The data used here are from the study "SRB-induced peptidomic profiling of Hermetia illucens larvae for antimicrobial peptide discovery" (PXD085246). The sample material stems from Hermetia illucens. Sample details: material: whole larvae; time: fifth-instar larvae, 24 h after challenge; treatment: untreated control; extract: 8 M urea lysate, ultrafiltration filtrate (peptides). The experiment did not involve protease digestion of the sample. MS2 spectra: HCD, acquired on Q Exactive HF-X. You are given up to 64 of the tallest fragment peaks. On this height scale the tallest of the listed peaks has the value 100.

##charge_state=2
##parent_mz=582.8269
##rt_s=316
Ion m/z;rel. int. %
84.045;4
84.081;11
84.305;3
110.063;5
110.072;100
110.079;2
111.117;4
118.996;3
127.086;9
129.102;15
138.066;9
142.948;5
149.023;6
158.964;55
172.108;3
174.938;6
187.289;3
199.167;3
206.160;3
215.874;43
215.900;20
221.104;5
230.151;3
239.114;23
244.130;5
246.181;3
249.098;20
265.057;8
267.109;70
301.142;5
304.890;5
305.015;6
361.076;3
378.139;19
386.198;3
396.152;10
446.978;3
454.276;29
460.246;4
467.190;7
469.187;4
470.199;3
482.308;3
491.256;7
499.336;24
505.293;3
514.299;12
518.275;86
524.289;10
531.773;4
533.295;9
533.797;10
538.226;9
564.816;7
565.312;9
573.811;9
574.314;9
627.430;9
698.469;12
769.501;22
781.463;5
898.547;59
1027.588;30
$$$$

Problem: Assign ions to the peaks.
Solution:
m/z 110.072: imm. H
m/z 267.109: b2
m/z 898.547: y8
m/z 1027.588: y9
m/z 499.336: y4
m/z 239.114: a2
m/z 769.501: y7
m/z 249.098: b2-H2O
m/z 378.139: b3-H2O
m/z 514.299: y9²⁺
m/z 698.469: y6
m/z 84.081: imm. K-NH3
m/z 524.289: b9²⁺
m/z 396.152: b3
m/z 627.430: y5
m/z 574.314: precursor-NH3²⁺
m/z 538.226: b5
m/z 467.190: b4
m/z 460.246: b8²⁺
m/z 84.045: imm. E-H2O
m/z 505.293: y9-H2O²⁺
m/z 482.308: y4-NH3
m/z 246.181: y2

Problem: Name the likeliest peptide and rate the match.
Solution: HEEAAKPRKV
Probability: 99%
Not ruled out: none

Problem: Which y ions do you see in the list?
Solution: y2, y4, y5, y6, y7, y8 and y9.